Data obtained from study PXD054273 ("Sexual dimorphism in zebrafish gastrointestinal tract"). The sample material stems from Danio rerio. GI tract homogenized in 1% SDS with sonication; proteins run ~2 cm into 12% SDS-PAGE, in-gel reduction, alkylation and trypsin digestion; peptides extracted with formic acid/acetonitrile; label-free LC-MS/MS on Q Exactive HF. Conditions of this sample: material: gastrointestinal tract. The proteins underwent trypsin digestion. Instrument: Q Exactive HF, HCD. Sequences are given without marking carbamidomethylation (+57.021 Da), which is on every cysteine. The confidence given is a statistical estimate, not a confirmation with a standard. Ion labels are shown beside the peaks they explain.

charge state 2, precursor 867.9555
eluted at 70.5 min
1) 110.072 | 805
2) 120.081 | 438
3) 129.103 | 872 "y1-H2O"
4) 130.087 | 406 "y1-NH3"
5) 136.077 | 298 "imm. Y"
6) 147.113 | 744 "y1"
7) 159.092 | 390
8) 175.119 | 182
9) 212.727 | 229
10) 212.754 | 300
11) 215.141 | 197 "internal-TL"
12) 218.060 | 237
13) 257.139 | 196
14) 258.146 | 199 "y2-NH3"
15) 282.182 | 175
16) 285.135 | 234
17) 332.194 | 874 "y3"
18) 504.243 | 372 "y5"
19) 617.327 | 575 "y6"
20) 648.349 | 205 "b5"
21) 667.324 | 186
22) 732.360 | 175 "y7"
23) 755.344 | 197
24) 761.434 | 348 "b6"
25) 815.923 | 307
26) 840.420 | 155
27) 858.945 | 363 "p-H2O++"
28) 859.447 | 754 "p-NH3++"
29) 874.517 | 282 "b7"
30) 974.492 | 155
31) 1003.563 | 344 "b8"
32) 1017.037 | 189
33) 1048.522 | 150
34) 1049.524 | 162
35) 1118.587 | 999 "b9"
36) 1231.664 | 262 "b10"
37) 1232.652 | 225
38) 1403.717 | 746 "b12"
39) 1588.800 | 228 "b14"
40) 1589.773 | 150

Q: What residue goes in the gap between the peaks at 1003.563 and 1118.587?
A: The observed gap, 115.024, agrees with the residue mass of aspartate (D), 115.027.

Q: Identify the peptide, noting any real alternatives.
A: RYTLNILEDLGDGQK
ID confidence: confident

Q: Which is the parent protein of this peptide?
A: Plastin-2 (lcp1, Q6P698), residues 499 to 513.